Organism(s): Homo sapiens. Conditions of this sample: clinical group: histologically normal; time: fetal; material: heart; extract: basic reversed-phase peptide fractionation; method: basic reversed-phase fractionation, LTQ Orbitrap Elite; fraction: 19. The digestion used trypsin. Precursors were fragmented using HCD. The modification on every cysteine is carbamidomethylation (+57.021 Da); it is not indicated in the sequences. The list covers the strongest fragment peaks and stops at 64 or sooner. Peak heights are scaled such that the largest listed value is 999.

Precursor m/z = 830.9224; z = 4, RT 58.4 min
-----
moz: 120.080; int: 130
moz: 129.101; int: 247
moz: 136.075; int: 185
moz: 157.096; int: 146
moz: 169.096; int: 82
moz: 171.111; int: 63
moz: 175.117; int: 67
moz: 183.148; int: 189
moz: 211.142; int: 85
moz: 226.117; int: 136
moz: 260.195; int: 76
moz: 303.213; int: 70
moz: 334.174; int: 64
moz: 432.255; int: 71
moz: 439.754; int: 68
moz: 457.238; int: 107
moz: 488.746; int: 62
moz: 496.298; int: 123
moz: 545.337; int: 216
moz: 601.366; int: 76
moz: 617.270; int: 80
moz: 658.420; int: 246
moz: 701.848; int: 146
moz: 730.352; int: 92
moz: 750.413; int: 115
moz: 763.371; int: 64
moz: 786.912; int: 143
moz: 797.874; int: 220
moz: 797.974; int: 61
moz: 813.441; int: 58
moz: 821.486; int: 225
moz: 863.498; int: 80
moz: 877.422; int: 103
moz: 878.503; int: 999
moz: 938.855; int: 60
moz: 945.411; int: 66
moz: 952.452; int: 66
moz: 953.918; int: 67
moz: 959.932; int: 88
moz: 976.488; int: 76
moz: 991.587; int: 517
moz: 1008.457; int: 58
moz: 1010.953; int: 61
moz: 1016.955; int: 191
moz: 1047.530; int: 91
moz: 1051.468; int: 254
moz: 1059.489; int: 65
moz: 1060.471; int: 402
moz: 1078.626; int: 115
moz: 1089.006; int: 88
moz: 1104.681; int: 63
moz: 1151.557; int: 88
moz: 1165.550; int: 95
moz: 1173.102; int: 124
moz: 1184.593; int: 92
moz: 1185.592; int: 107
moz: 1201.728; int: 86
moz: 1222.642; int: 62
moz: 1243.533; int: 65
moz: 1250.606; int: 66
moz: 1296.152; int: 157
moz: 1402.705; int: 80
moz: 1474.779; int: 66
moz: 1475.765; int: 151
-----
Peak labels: y2 = 303.21, y3 = 432.26, y4 = 545.34, y5 = 658.42, y6 = 821.49, y7 = 878.50, y7^2 = 439.75, y8 = 991.59, y8^2 = 496.30, y9 = 1104.68, y10 = 1201.73, y10^2 = 601.37, y21^2 = 1173.10, y22^2 = 1222.64, y23^2 = 1296.15, b4 = 457.24, b5 = 617.27, b6 = 730.35, b7 = 877.42, b8 = 976.49, b8^2 = 488.75, b9 = 1047.53, b16^2 = 959.93, b18^2 = 1016.96, b19^2 = 1060.47, b21^2 = 1165.55, b23^2 = 1250.61, y1-H2O = 129.10, y14-H2O^2 = 750.41, b18-NH3^2 = 1008.46, b19-H2O^2 = 1051.47, int VA = 171.11, int PI-CO = 183.15, int PI = 211.14, int IGY = 334.17, imm F = 120.08, imm Y = 136.08
Proposed peptide: VNKDCIFVAWDRPDSDGGSPIIGYLIERK (confidence 99%)
Modified residues: only the fixed ones
Calculated monoisotopic mass: 3319.6659 Da
Precursor mass error: -1.6 ppm
Protein's organism: Homo sapiens
Neutral mass: 3319.660 Da
Residues whose order the peaks leave open: V1-D4, W10-D16, R28-K29